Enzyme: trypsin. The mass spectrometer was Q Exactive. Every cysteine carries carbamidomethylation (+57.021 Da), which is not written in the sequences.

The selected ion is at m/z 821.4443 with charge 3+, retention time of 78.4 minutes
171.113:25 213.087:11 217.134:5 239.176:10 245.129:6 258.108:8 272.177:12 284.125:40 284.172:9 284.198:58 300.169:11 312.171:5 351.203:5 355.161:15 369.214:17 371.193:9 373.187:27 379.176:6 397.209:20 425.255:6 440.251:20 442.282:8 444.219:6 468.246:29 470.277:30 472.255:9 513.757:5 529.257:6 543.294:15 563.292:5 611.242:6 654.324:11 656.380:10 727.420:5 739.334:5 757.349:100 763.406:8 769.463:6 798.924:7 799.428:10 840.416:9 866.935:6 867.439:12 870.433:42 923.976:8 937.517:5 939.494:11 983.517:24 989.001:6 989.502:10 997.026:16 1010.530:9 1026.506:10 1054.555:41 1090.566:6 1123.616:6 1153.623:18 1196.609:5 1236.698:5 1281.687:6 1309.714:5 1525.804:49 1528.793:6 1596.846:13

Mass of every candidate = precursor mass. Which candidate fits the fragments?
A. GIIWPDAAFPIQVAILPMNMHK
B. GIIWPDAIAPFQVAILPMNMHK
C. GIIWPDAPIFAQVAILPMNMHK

Answer: B
Compare the matched b and y ions: 14 for A, 18 for B and 14 for C.

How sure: confident
Annotation:
y2: 284.172
y4: 529.257
y6: 757.349
y6^2: 379.176
y7: 870.433
y8: 983.517
y9: 1054.555
y10: 1153.623
y11: 1281.687
y13: 1525.804
y13^2: 763.406
y14: 1596.846
y14^2: 798.924
y18^2: 997.026
b2: 171.113
b3: 284.198
b4: 470.277
b9: 937.517
y3-H2O: 397.209
y17-H2O^2: 939.494
a4: 442.282
int(PD): 213.087
int(PF-CO): 217.134
int(PF): 245.129
int(IW-CO): 272.177
int(PDA): 284.125
int(IW): 300.169
int(DAIA): 371.193
int(PFQ): 373.187
int(APFQ): 444.219
int(PDAIA): 468.246
int(PFQV): 472.255
int(PFQVA): 543.294
int(PMNMH): 611.242
int(PFQVAI): 656.380
y14^2 13C: 799.428